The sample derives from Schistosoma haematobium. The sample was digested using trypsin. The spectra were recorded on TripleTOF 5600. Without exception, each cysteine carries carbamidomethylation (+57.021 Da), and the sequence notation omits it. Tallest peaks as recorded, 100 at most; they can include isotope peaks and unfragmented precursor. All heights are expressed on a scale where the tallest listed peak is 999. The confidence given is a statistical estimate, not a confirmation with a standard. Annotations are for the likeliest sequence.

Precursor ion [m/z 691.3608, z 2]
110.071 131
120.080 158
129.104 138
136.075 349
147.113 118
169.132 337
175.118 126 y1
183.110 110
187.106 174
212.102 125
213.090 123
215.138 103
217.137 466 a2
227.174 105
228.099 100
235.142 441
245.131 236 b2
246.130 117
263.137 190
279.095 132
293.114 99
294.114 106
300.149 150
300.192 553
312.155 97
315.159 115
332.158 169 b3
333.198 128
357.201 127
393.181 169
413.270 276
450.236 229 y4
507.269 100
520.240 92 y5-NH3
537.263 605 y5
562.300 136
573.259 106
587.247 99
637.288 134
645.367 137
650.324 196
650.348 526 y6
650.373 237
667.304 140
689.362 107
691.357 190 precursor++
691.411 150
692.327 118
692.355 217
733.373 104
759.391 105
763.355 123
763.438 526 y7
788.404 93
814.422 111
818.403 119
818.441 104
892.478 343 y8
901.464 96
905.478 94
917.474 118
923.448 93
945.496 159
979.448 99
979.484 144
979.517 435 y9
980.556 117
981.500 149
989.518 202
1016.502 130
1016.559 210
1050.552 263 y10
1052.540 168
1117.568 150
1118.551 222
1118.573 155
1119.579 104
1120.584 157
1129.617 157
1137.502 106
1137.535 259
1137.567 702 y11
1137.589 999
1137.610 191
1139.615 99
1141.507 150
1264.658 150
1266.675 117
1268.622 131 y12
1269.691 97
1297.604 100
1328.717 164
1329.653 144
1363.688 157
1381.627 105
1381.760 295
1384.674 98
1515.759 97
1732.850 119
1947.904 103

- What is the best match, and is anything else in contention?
  1) LMSASEILSSTSR (confidence 0.90)